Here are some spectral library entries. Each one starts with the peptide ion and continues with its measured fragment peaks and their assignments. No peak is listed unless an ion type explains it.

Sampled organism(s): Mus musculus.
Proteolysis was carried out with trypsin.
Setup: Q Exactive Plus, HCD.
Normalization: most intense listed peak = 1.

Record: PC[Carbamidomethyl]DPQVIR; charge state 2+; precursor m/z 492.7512
70.07/1.00 = immonium P
72.08/0.08 = immonium V
84.04/0.05 = immonium Q-NH3
86.10/0.20 = immonium L/I
88.04/0.01 = immonium D
101.07/0.03 = immonium Q
112.09/0.01 = immonium R-NH3
133.04/0.04 = immonium C(cam)
158.09/0.02 = y1-NH3
175.12/0.14 = y1
226.12/0.04 = int. PQ
230.10/0.20 = a2
258.09/0.15 = b2
276.06/0.05 = int. C[Carbamidomethyl]D
288.20/0.03 = y2
306.70/0.04 = y5^2
325.19/0.04 = int. PQV
373.12/0.16 = b3
387.27/0.03 = y3
438.27/0.01 = int. PQVI
515.33/0.02 = y4
595.36/0.03 = y5-NH3
598.22/0.01 = b5
612.38/0.94 = y5
727.41/0.14 = y6
887.44/0.21 = y7
Probability correct: 0.99

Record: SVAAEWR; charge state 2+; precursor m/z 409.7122
60.04/0.05 = a1
72.08/0.33 = immonium V
84.04/0.08 = immonium E-H2O
102.06/0.14 = immonium E
112.09/0.03 = immonium R-NH3
115.09/0.04 = int. AA-CO
143.08/0.04 = int. AA
143.12/0.06 = int. VA-CO
158.09/0.07 = y1-NH3
159.09/0.06 = immonium W
159.11/1.00 = a2
171.11/0.03 = int. VA
175.12/0.19 = y1
187.11/0.22 = b2
258.14/0.03 = b3
272.12/0.03 = int. AAE
344.17/0.05 = y2-NH3
361.20/0.22 = y2
490.24/0.05 = y3
561.28/0.10 = y4
632.31/0.44 = y5
Probability correct: 0.98